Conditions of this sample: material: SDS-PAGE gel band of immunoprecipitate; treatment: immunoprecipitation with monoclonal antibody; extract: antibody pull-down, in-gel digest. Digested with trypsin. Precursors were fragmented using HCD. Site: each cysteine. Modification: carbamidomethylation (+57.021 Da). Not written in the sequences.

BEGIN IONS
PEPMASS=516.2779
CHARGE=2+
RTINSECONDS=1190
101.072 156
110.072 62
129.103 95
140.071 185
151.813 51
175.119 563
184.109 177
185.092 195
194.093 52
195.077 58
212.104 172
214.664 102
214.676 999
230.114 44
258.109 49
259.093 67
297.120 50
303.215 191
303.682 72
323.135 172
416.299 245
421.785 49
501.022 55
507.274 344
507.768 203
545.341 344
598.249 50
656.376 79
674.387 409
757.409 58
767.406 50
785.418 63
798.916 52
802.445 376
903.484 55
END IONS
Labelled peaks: {"y_1": 175.12, "y_2": 303.22, "y_3": 416.30, "y_4": 545.34, "y_5": 674.39, "y_6": 802.45, "y_7": 903.48, "b_2": 230.11, "y_5-18": 656.38, "y_6-17": 785.42, "b_2-18": 212.10, "b_5-18": 598.25, "a_1": 101.07, "p-18(2+)": 507.27, "p-17(2+)": 507.77, "int. QE": 258.11, "int. EE": 259.09}
Possible identities:
  QTQEEIKR [99%]
Formula: C42H74N14O16
Calculated monoisotopic mass: 1030.5407 Da
Mass error: +0.5 ppm
Explained intensity: 57%
Bond coverage: 7 of 7
Organism: Homo sapiens
Neutral mass: 1030.541 Da
Order taken from the database: none